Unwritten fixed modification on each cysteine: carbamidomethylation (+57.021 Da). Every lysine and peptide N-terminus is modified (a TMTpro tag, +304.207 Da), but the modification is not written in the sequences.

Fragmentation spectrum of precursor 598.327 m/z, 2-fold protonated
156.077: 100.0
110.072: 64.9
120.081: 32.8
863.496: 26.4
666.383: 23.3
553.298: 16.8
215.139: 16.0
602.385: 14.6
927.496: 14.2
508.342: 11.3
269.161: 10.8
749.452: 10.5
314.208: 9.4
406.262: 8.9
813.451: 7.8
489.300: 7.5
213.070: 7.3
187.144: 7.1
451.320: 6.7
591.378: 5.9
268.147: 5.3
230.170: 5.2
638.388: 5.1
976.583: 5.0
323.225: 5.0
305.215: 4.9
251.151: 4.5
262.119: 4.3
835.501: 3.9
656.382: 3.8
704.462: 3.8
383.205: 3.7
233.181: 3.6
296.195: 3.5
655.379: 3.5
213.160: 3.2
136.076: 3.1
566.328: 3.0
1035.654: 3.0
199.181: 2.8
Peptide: TM(ox)LFNIH
Est. probability: 0.99
Runners-up: none found
Monoisotopic mass: 1194.6392 Da; Matched intensity: 77%; Bond coverage: 6 of 6; Observed mass: 1194.639 Da; Cleavage: one end was not made by the enzyme; Order not shown by the fragments: none
Identified fragments: 110.07 -> imm. H; 120.08 -> imm. F; 156.08 -> y1; 251.15 -> y2-H2O; 262.12 -> internal-FN; 269.16 -> y2; 305.22 -> whole tag; 383.21 -> y3; 406.26 -> b1; 489.30 -> b2-CH4SO; 553.30 -> b2; 566.33 -> p-CH4SO++; 602.39 -> b3-CH4SO; 638.39 -> a3; 666.38 -> b3; 749.45 -> b4-CH4SO; 813.45 -> b4; 863.50 -> b5-CH4SO; 927.50 -> b5; 976.58 -> b6-CH4SO

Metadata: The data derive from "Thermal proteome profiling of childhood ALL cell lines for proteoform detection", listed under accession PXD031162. Taxon: Homo sapiens. Sample conditions: material: cells; health: childhood B cell precursor acute lymphoblastic leukemia; extract: soluble protein after heat treatment; fraction: 55. Proteolysis: trypsin. Instrument = Q Exactive HF; fragmentation = HCD.